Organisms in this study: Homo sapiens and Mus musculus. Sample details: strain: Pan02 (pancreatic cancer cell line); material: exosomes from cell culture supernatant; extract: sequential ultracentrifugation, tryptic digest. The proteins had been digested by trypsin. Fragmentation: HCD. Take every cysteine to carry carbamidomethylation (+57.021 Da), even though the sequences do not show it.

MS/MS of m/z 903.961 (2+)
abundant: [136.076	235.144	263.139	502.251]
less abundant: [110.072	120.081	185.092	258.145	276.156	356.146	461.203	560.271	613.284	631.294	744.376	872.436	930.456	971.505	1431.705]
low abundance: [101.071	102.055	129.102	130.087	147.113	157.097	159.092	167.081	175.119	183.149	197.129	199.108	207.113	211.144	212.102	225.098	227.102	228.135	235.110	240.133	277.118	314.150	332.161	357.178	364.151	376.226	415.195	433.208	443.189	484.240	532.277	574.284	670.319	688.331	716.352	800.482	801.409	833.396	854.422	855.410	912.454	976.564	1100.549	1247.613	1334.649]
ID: YVLPSFEVQLEPEEK
Reliability: 99%
Next best: none close
Modifications: none | Intensity explained: 86% | Bonds covered: 12 of 14 | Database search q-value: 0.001 | Protein match: Complement C3 (C3, Q2UVX4) | Cleavage: one end was not made by the enzyme | Residues the ladder does not order: Y1-V2, P12-E13
Annotated peaks: 147.113 y1 +K | 276.156 y2 +E | 502.251 y4 +PE | 631.294 y5 +E | 744.376 y6 +L | 872.436 y7 +Q | 971.505 y8 +V | 1100.549 y9 +E | 1247.613 y10 +F | 1334.649 y11 +S | 1431.705 y12 +P | 716.352 y12^2 | 263.139 b2 +YV | 376.226 b3 +L | 129.102 y1-18 | 130.087 y1-17 | 258.145 y2-18 | 484.240 y4-18 | 613.284 y5-18 | 854.422 y7-18 | 855.410 y7-17 | 235.144 a2 | 157.097 internal-PS-28 | 167.081 internal-PS-18 | 183.149 internal-LP-28 | 185.092 internal-PS | 199.108 internal-EP-28 | 211.144 internal-LP | 227.102 internal-EP | 228.135 internal-VQ | 277.118 internal-FE | 314.150 internal-PSF-18 | 332.161 internal-PSF | 356.146 internal-EPE | 357.178 internal-EVQ | 364.151 internal-SFE | 461.203 internal-PSFE | 560.271 internal-PSFEV | 688.331 internal-PSFEVQ | 101.071 imm. Q | 102.055 imm. E | 120.081 imm. F | 136.076 imm. Y